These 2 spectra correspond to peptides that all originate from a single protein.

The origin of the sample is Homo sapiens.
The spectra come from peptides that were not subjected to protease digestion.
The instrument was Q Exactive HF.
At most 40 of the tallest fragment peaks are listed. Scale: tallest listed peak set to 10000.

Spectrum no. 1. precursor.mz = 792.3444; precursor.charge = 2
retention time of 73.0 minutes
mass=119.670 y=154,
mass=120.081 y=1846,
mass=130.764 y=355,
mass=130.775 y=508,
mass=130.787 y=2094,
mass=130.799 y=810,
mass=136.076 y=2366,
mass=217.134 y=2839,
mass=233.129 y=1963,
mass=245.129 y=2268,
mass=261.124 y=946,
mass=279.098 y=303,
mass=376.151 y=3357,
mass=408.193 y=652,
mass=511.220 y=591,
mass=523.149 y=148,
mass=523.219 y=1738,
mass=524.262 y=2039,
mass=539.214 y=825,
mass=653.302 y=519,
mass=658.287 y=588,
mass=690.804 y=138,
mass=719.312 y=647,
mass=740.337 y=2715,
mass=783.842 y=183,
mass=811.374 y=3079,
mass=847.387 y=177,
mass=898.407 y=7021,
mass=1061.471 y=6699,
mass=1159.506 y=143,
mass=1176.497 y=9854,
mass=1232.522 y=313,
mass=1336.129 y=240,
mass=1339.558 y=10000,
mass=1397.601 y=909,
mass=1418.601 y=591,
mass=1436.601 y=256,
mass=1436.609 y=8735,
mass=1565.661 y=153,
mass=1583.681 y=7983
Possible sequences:
#1 FPYDYSASEYRW (99%)
Ion assignments: [(120.081, "Imm-F"), (136.076, "Imm-Y"), (217.134, "a_2"), (233.129, "int. PY-CO"), (245.129, "b_2"), (261.124, "int. PY"), (279.098, "int. YD"), (376.151, "int. PYD"), (408.193, "b_3"), (523.219, "b_4"), (524.262, "y_3"), (539.214, "int. PYDY"), (653.302, "y_4"), (740.337, "y_5"), (811.374, "y_6"), (898.407, "y_7"), (1061.471, "y_8"), (1176.497, "y_9"), (1339.558, "y_10"), (1418.601, "y_11-H2O"), (1436.609, "y_11"), (1583.681, "precursor")]

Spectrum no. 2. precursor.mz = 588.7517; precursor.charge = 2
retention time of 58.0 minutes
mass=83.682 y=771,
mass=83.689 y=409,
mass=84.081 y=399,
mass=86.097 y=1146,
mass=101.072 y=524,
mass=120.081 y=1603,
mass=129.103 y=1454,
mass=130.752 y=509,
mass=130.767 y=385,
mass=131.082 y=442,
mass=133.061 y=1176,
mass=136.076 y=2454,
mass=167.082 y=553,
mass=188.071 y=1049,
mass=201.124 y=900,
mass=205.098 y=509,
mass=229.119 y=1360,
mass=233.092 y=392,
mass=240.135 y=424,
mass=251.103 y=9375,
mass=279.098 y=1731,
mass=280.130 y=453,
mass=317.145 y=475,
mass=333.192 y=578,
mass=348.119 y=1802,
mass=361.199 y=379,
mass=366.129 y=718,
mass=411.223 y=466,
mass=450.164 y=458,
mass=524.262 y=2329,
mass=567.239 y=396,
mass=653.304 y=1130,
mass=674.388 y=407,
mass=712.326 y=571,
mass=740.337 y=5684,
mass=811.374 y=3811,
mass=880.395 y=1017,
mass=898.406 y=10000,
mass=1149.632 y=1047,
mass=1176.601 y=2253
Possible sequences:
#1 DYSASEYRW (99%)
Ion assignments: [(136.076, "Imm-Y"), (205.098, "y_1"), (251.103, "a_2"), (279.098, "b_2"), (348.119, "b_3-H2O"), (361.199, "y_2"), (366.129, "b_3"), (524.262, "y_3"), (653.304, "y_4"), (740.337, "y_5"), (811.374, "y_6"), (880.395, "y_7-H2O"), (898.406, "y_7")]

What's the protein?
Stearoyl-CoA desaturase (SCD, O00767).

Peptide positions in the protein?
FPYDYSASEYRW (304-315), DYSASEYRW (307-315).

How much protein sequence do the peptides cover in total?
Out of 359 residues, 12; that is 3%.